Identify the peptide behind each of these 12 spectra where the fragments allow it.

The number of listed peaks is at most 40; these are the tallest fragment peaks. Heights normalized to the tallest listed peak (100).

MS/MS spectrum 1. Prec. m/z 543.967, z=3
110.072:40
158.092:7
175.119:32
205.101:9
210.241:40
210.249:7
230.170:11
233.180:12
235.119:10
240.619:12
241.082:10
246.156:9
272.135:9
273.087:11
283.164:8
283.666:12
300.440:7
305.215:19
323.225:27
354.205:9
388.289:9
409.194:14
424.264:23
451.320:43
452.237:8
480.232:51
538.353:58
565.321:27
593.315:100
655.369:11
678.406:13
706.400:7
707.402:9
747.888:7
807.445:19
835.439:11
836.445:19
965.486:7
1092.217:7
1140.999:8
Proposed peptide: RDHALLEEQSK[+304.2071] 99%
Modifications: a TMTpro tag on K11
Monoisotopic mass: 1628.8807 Da
Observed mass: 1628.879 Da
Labelled peaks:
mz,ion
451.320,y1
538.353,y2
272.135,b2
409.194,b3
205.101,b3++
480.232,b4
240.619,b4++
593.315,b5
706.400,b6
835.439,b7
452.237,a4
565.321,a5
678.406,a6
807.445,a7
110.072,immonium H
305.215,intact tag

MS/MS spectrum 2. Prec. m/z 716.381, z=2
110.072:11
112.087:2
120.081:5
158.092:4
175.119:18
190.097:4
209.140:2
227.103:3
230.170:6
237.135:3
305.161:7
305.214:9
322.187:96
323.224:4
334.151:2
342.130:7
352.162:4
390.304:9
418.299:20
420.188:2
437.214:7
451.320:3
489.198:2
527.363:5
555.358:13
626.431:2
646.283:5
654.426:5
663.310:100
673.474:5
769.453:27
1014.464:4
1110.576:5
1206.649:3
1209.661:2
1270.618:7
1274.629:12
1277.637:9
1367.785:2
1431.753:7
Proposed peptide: [+304.2071]-LHVDPEN[+0.9840]FR 99%
Modifications: a TMTpro tag on the N-terminus and deamidation on N7
Monoisotopic mass: 1430.7479 Da
Observed mass: 1430.747 Da
Labelled peaks:
mz,ion
175.119,y1
322.187,y2
437.214,y3
663.310,y5
1014.464,y8
418.299,b1
555.358,b2
654.426,b3
769.453,b4
1110.576,b7
158.092,y1-NH3
305.161,y2-NH3
420.188,y3-NH3
646.283,y5-NH3
390.304,a1
527.363,a2
626.431,a3
1431.753,p
209.140,HV-CO internal
227.103,PE internal
237.135,HV internal
342.130,DPE internal
352.162,HVD internal
489.198,PEN[+0.9840]F internal
110.072,immonium H
112.087,immonium R-NH3
120.081,immonium F
305.214,intact tag

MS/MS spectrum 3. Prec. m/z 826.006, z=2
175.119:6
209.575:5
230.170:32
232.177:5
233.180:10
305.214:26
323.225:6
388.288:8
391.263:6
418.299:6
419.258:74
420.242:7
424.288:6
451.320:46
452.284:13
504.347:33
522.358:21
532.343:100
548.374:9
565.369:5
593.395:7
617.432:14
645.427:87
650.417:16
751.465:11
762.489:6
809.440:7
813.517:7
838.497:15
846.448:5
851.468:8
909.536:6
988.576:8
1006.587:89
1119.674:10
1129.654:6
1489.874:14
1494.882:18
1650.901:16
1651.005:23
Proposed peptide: [+304.2071]-NIIPASTGAAK[+304.2071] 99%
Modifications: a TMTpro tag on the N-terminus and a TMTpro tag on K11
Monoisotopic mass: 1649.9962 Da
Observed mass: 1649.997 Da
Labelled peaks:
mz,ion
451.320,y1
522.358,y2
593.395,y3
650.417,y4
751.465,y5
838.497,y6
909.536,y7
1006.587,y8
1119.674,y9
419.258,b1
532.343,b2
645.427,b3
813.517,b5
1129.654,b9
988.576,y8-H2O
391.263,a1
504.347,a2
617.432,a3
1651.005,p
305.214,intact tag

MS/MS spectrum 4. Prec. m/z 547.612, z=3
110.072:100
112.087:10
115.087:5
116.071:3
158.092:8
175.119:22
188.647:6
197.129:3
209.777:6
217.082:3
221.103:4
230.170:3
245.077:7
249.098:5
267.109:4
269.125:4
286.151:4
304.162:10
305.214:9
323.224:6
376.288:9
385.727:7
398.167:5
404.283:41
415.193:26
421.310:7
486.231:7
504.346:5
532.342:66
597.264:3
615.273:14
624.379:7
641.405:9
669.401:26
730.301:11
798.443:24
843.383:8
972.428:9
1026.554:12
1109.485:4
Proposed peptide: [+304.2071]-VQHELDEAEE[-18.0106]R 50% or [+304.2071]-VQHELDEAE[-18.0106]ER 40%
Same sequence; the site is what is uncertain.
Observed mass: 1639.814 Da
Labelled peaks, assuming the first:
mz,ion
175.119,y1
286.151,y2
415.193,y3
486.231,y4
615.273,y5
730.301,y6
843.383,y7
972.428,y8
1109.485,y9
404.283,b1
532.342,b2
669.401,b3
798.443,b4
1026.554,b6
158.092,y1-NH3
269.125,y2-NH3
398.167,y3-NH3
597.264,y5-H2O
376.288,a1
504.346,a2
641.405,a3
217.082,DE-CO internal
245.077,DE internal
249.098,HE-H2O internal
267.109,HE internal
110.072,immonium H
112.087,immonium R-NH3
305.214,intact tag

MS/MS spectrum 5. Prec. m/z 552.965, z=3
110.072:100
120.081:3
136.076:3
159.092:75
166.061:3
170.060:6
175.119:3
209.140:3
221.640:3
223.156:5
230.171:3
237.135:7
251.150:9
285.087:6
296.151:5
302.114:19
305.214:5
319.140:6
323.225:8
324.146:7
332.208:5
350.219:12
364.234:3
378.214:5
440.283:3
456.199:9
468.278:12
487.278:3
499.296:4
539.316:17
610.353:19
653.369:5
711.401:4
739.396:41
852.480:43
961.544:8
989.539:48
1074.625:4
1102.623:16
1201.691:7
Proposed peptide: [+304.2071]-YAAELHLVHWN 99%
Modifications: a TMTpro tag on the N-terminus
Monoisotopic mass: 1655.8745 Da
Observed mass: 1655.873 Da
Labelled peaks:
mz,ion
319.140,y2
456.199,y3
468.278,b1
539.316,b2
610.353,b3
739.396,b4
852.480,b5
989.539,b6
1102.623,b7
1201.691,b8
302.114,y2-NH3
440.283,a1
711.401,a4
961.544,a6
1074.625,a7
209.140,VH-CO internal
223.156,LH-CO internal
237.135,VH internal
251.150,LH internal
296.151,HW-CO internal
324.146,HW internal
350.219,HLV internal
364.234,LHL internal
487.278,HLVH internal
110.072,immonium H
136.076,immonium Y
159.092,immonium W
305.214,intact tag

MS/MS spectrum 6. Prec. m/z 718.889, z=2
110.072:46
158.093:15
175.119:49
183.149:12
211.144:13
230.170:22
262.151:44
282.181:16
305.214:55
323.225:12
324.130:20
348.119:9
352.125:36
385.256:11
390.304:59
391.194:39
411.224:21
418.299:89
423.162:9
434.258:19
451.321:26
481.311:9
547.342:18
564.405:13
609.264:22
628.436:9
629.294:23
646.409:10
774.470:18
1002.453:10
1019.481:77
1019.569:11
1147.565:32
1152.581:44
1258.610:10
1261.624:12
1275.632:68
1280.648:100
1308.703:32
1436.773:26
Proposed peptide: [+304.2071]-IPLAEW[+31.9898]ESR 90%
Modifications: a TMTpro tag on the N-terminus and dioxidation on W6
Monoisotopic mass: 1435.7632 Da
Observed mass: 1435.763 Da
Labelled peaks:
mz,ion
175.119,y1
262.151,y2
391.194,y3
609.264,y4
1019.481,y8
418.299,b1
628.436,b3
158.093,y1-NH3
1002.453,y8-NH3
390.304,a1
1436.773,p
282.181,PLA internal
411.224,PLAE internal
629.294,PLAEW[+31.9898] internal
305.214,intact tag

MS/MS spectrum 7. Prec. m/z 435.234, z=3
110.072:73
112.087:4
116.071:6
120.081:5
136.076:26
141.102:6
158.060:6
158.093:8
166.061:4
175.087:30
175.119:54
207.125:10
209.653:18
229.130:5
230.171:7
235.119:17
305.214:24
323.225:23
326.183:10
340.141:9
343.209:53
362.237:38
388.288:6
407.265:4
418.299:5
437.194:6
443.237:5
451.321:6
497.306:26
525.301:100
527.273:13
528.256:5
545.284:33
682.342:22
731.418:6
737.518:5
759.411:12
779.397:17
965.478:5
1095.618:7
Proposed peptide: [+304.2071]-GYPHW[+15.9949]PAR 90%
Modifications: a TMTpro tag on the N-terminus and oxidation on W5
Monoisotopic mass: 1302.6794 Da
Observed mass: 1302.680 Da
Labelled peaks:
mz,ion
175.119,y1
343.209,y3
545.284,y4
682.342,y5
779.397,y6
362.237,b1
525.301,b2
759.411,b4
158.093,y1-NH3
229.130,y2-NH3
326.183,y3-NH3
527.273,y4-H2O
528.256,y4-NH3
497.306,a2
731.418,a4
207.125,PH-CO internal
235.119,PH internal
340.141,HW[+15.9949] internal
437.194,PHW[+15.9949] internal
110.072,immonium H
112.087,immonium R-NH3
136.076,immonium Y
305.214,intact tag

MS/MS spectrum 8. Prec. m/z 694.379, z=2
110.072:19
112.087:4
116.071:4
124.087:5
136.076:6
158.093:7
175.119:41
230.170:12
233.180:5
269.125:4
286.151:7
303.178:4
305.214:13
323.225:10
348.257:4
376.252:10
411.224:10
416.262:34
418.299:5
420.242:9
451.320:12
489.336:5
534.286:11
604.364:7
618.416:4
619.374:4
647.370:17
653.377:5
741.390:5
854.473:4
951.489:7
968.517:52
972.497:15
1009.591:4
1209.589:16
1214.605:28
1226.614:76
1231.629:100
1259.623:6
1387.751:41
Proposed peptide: [+304.2071]-DNLLD[-18.0106]DLQR 45% or [+304.2071]-DNLLDD[-18.0106]LQR 45%
Same sequence; the site is what is uncertain.
Observed mass: 1386.743 Da
Labelled peaks, assuming the first:
mz,ion
175.119,y1
303.178,y2
416.262,y3
741.390,y6
854.473,y7
968.517,y8
420.242,b1
534.286,b2
647.370,b3
972.497,b6
158.093,y1-NH3
286.151,y2-NH3
951.489,y8-NH3
619.374,a3
1387.751,p
112.087,immonium R-NH3
305.214,intact tag

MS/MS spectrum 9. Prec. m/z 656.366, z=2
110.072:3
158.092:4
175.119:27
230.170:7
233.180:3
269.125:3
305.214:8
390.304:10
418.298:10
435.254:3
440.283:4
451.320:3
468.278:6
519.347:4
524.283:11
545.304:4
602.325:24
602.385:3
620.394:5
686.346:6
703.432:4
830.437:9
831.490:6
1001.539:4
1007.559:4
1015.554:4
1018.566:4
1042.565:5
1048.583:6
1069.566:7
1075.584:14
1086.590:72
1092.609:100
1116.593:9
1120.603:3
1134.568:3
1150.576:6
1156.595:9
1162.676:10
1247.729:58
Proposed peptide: [+304.2071]-ITTM[+15.9949]QLER 80% or something else 20%
Observed mass: 1310.717 Da
Labelled peaks:
mz,ion
175.119,y1
545.304,y4
418.298,b1
519.347,b2
620.394,b3
158.092,y1-NH3
830.437,y7-CH4SO
602.385,b3-H2O
703.432,b4-CH4SO
831.490,b5-CH4SO
390.304,a1
305.214,intact tag

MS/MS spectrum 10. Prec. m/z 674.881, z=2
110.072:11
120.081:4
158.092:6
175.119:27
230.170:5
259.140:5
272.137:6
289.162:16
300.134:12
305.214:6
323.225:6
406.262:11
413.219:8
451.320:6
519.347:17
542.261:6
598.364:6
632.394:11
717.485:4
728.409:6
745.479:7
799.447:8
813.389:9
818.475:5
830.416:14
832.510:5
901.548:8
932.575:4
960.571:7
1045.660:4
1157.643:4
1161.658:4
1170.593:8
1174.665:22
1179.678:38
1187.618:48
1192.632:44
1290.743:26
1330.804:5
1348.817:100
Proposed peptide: [+304.2071]-TIP[+15.9949]WLENR 60% or [+304.2071]-TIPW[+15.9949]LENR 15% or something else 25%
Same sequence; the site is what is uncertain.
Observed mass: 1347.747 Da
Labelled peaks, assuming the first:
mz,ion
175.119,y1
289.162,y2
830.416,y6
406.262,b1
519.347,b2
632.394,b3
818.475,b4
158.092,y1-NH3
272.137,y2-NH3
813.389,y6-NH3
413.219,IP[+15.9949]W internal
542.261,P[+15.9949]WLE internal
305.214,intact tag

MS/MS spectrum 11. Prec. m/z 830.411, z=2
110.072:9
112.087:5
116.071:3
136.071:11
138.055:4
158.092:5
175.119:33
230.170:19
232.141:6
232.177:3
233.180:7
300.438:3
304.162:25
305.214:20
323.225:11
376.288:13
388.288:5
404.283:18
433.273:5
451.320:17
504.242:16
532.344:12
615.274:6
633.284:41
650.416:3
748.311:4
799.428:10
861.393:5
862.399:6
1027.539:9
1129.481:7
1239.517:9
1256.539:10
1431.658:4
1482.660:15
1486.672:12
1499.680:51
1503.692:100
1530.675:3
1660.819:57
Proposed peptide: none found
Observed mass: 1658.807 Da

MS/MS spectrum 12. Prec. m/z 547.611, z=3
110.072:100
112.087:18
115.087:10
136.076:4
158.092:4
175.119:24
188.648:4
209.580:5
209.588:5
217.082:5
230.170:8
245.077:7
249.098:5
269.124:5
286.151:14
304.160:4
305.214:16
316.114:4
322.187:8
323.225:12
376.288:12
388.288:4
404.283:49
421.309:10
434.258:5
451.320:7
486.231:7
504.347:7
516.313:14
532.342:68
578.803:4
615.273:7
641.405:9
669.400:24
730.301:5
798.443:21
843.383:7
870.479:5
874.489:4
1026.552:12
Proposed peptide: [+304.2071]-VQHELDEAEE[-18.0106]R 75% or [+304.2071]-VQHELDEAE[-18.0106]ER 10%
Same sequence; the site is what is uncertain.
Observed mass: 1639.811 Da
Labelled peaks, assuming the first:
mz,ion
175.119,y1
286.151,y2
486.231,y4
615.273,y5
730.301,y6
843.383,y7
404.283,b1
532.342,b2
669.400,b3
798.443,b4
1026.552,b6
158.092,y1-NH3
269.124,y2-NH3
376.288,a1
504.347,a2
641.405,a3
217.082,DE-CO internal
245.077,DE internal
316.114,DEA internal
110.072,immonium H
112.087,immonium R-NH3
305.214,intact tag

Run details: The sample under study is from Homo sapiens. The study seeks molecular signatures of myocardial recovery (reverse remodeling) after left ventricular assist device support in heart failure. Paired pre- and post-LVAD myocardial samples from responders and non-responders, plus non-failing control hearts, were profiled by RNA-seq and TMT proteomics and phosphoproteomics, with follow-up in rodent cardiomyocytes and engineered heart tissues. Protease for the digest: trypsin. Acquisition was done on Q Exactive HF-X. Fragment peaks have been charge-reduced to 1+ wherever their charge could be determined.